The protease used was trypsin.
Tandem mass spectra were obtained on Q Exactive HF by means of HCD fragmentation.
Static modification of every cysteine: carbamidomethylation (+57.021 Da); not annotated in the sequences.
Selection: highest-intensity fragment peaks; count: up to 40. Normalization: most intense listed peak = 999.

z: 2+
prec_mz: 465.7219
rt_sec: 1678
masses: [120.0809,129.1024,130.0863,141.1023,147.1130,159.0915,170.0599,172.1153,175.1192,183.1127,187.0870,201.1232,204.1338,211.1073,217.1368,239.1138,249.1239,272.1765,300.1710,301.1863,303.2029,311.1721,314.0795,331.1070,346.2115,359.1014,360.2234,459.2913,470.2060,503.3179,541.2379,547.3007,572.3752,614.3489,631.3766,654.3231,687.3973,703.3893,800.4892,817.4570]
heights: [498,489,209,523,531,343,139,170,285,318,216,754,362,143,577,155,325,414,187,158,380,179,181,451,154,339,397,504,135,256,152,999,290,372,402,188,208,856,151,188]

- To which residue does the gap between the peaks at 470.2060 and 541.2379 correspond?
  Delta = 71.0319; match: alanine (A) (residue mass 71.0371).

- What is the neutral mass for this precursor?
  Evaluating 2 × (m/z − 1.00728) gives 929.429 Da.

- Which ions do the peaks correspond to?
  147.1130,y1 +K
470.2060,y3 +CY
541.2379,y4 +A
654.3231,y5 +I
129.1024,y1-H2O
130.0863,y1-NH3
249.1239,a2
120.0809,immonium F

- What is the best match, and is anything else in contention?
  FEIACYK
Chance of being right: 0.99

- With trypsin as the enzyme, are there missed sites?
  None were missed.